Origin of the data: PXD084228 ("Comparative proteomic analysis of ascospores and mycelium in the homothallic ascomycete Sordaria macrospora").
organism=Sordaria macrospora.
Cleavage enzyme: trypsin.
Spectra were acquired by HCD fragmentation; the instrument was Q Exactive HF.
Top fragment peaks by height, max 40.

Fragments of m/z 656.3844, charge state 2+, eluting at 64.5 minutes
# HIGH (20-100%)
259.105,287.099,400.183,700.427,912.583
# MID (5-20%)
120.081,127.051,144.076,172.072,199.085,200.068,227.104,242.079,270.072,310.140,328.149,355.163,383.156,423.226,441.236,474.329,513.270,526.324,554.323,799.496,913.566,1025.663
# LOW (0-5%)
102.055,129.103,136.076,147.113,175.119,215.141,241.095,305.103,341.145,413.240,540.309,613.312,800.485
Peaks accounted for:
147.113 → y1+
474.329 → y4+
700.427 → y6+
799.496 → y7+
912.583 → y8+
1025.663 → y9+
172.072 → b1+
287.099 → b2+
400.183 → b3+
513.270 → b4+
129.103 → y1-H2O+
270.072 → b2-NH3+
383.156 → b3-NH3+
144.076 → a1+
259.105 → a2+
215.141 → internal TL
227.104 → internal PE
310.140 → internal PET-H2O
328.149 → internal PET
441.236 → internal PETL
554.323 → internal PETLL
102.055 → imm(E)
Proposed peptide: (+57.02)-NDILVPETLLK
ID confidence: 65%
Runners-up: ND(+57.02)ILVPETLLK (20%); anything else (15%)
Too few site-determining ions to place the modification firmly.
Protein: 60S ribosomal protein L7 (SMACR_02108, A0A8S8ZG88)
Protein's organism: Sordaria macrospora